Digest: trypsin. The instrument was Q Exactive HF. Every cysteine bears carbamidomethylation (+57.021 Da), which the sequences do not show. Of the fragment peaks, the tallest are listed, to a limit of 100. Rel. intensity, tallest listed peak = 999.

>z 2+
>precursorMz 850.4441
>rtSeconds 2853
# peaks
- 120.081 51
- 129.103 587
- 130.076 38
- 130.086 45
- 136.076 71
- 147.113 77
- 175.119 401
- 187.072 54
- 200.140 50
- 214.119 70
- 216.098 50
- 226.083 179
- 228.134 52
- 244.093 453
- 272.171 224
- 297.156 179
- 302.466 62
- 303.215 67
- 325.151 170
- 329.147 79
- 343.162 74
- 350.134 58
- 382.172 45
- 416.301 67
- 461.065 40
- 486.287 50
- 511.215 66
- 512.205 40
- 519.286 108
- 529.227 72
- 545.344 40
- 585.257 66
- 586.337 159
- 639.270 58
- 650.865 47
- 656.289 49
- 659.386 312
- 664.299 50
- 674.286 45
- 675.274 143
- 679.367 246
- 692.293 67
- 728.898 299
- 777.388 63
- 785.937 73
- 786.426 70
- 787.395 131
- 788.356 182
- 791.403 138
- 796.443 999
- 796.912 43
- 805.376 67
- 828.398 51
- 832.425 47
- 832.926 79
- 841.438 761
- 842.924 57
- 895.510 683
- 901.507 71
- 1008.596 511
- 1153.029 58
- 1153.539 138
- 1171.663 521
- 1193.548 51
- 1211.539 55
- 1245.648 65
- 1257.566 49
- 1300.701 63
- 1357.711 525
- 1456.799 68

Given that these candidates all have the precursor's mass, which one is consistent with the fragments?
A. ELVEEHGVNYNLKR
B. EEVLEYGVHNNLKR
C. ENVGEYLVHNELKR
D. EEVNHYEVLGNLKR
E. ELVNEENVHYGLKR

Chosen: C (ENVGEYLVHNELKR).

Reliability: 99%
Annotated peaks:
136.08 Y immonium
175.12 y1+
187.07 int(GE)
214.12 int(NV)
216.10 a2+
226.08 b2-H2O+
244.09 b2+
303.22 y2+
325.15 b3-H2O+
343.16 b3+
350.13 int(GEY)
382.17 b4-H2O+
416.30 y3+
511.22 b5-H2O+
512.21 b5-NH3+
529.23 b5+
545.34 y4+
586.34 y9++
650.87 y10++
659.39 y5+
664.30 a6+
674.29 b6-H2O+
675.27 b6-NH3+
679.37 y11++
692.29 b6+
728.90 y12++
788.36 b7-NH3+
796.44 y6+
805.38 b7+
841.44 precursor-H2O++
895.51 y7+
1008.60 y8+
1171.66 y9+
1300.70 y10+
1357.71 y11+
1456.80 y12+